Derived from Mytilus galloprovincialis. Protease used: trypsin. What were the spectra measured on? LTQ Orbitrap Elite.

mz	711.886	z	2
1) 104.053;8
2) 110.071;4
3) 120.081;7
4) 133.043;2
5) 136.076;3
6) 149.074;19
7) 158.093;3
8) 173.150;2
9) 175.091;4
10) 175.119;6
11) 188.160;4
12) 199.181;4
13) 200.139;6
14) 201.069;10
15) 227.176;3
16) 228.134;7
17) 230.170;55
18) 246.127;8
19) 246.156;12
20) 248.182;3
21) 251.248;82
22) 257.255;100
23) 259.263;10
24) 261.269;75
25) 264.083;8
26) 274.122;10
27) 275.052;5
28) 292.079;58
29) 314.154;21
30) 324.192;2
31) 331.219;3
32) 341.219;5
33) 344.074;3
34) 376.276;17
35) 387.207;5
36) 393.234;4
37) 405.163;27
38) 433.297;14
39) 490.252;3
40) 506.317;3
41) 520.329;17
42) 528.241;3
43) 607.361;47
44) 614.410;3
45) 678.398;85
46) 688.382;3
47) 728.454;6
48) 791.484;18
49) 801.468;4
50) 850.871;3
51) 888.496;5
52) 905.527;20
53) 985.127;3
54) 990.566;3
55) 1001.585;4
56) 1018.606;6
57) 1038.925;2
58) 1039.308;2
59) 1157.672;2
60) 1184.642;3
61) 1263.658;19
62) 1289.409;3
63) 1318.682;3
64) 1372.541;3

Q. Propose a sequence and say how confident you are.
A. MC(cam)LLNIASSGK(tmt)
Confidence in the match: 0.99
Next best: none

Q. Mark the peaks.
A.
- y(1), 376.276
- y(2), 433.297
- y(3), 520.329
- y(4), 607.361
- y(5), 678.398
- y(6), 791.484
- y(7), 905.527
- y(8), 1018.606
- b(2), 292.079
- b(3), 405.163
- y(7)-NH3, 888.496
- y(8)-NH3, 1001.585
- a(2), 264.083
- internal LLN, 341.219
- internal C(cam)LL, 387.207
- imm(M), 104.053
- imm(C(cam)), 133.043
- tag ion, 230.170

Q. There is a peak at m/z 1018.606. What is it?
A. The peak at m/z 1018.606 is assigned to y(8), which represents the last 8 residues (LNIASSGK), charge 1+.

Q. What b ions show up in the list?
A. b2 and b3.

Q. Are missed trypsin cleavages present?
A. None.

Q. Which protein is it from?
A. Alpha-1,4 glucan phosphorylase (MGAL_10B047227, A0A8B6CW94), residues 802 to 812.